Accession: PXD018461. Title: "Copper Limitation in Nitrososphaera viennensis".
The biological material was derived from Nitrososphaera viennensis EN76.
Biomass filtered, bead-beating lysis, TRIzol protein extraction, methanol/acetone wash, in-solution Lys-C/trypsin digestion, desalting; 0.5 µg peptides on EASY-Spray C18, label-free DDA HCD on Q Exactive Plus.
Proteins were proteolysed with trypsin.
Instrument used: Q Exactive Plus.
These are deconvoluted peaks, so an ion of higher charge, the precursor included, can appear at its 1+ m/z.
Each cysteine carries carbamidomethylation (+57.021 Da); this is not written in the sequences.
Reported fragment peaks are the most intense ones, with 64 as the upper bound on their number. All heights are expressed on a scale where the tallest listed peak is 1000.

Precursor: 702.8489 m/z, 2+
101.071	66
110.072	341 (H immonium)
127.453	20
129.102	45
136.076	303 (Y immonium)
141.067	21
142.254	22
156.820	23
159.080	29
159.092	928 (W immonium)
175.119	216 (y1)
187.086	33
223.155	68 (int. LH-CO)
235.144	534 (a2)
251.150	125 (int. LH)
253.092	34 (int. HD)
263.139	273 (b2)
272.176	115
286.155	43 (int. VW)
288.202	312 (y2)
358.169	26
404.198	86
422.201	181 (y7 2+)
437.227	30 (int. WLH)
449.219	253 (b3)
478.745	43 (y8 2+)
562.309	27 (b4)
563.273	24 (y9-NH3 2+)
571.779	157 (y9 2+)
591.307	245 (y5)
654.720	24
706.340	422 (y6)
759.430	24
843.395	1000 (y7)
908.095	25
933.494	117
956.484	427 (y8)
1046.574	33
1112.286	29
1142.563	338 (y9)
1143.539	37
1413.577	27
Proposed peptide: YVWLHDSSELR [confident]
Chemical formula: C64H93N17O19
Calculated monoisotopic mass: 1403.6834 Da
Intensity explained: 89%
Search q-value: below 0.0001
Protein match: DNA topoisomerase 1 (topoI, A0A060HQD6)
Location: 230-240
Taxon: Nitrososphaera viennensis
Stretches of unproven order: Y1-V2, S7-E9